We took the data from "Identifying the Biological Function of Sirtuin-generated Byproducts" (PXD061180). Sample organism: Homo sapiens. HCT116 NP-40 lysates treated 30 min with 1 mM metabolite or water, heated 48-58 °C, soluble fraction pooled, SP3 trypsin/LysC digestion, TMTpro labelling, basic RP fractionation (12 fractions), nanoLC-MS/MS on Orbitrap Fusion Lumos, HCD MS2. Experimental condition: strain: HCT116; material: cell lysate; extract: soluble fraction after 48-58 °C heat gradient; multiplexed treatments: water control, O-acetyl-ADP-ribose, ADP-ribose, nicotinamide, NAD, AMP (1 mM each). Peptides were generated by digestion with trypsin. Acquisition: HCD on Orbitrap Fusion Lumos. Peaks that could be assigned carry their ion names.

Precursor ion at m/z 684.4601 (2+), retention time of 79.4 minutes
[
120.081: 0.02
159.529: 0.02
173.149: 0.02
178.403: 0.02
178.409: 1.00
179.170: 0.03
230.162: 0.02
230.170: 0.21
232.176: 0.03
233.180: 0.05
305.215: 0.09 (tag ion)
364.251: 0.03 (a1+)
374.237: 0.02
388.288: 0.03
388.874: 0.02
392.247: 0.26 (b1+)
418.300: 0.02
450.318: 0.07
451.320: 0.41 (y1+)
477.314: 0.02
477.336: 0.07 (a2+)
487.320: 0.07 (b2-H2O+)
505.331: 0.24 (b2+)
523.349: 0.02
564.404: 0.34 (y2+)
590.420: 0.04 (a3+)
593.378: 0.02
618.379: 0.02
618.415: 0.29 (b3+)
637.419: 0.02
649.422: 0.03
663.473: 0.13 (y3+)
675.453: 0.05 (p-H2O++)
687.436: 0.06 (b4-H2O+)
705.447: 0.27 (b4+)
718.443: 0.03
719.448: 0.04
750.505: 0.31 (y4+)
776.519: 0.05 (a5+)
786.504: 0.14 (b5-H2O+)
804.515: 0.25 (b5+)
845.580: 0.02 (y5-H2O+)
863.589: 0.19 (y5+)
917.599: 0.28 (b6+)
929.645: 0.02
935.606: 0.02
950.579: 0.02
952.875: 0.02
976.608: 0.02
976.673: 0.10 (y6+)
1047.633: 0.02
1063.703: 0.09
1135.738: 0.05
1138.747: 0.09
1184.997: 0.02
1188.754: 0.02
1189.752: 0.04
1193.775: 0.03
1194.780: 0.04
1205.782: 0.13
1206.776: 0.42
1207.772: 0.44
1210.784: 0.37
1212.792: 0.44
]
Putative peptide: [+304.2071]-SILSVLK[+304.2071] (confidence 0.99)
Formula: C51[13C]14H116N10[15N]4O16
Theoretical neutral mass: 1366.9045 Da
Mass error: +0.9 ppm
Matched intensity: 47%
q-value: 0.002
Cleavage: one end was not made by the enzyme
Residues the ladder does not order: none